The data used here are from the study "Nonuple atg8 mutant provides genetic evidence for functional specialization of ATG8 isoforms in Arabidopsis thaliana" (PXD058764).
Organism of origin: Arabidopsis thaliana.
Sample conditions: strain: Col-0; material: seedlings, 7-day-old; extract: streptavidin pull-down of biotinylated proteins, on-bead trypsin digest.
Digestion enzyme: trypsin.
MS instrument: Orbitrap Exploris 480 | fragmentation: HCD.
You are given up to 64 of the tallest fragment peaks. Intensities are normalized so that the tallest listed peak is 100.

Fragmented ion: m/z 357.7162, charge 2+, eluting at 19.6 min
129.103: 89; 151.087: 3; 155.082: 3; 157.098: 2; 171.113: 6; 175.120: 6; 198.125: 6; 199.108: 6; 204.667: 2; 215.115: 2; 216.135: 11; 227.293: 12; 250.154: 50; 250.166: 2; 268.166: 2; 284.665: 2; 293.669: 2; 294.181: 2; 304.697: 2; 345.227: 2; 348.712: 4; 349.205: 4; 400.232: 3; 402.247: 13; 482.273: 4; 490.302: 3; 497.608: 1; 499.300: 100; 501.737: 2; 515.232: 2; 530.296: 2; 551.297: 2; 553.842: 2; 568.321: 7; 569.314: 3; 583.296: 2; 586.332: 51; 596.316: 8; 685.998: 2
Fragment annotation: 499.30 -> y5, 586.33 -> y6, 250.15 -> y5²⁺, 402.25 -> y4, 216.14 -> b2, 568.32 -> y6-H2O, 175.12 -> y1, 199.11 -> b2-NH3, 198.13 -> b2-H2O, 171.11 -> int. GL, 349.21 -> precursor-NH3²⁺, 348.71 -> precursor-H2O²⁺, 482.27 -> y5-NH3, 155.08 -> int. PG, 345.23 -> y3, 215.12 -> y2-NH3, 268.17 -> int. PGL, 293.67 -> y6²⁺, 284.67 -> y6-H2O²⁺
Best match: KSPGLGR
Posterior probability: 99%
Modifications: none
Theoretical neutral mass: 713.4184 Da
Precursor error: -0.8 ppm
Matched intensity: 66%
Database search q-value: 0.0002
Residues the ladder does not order: L5-G6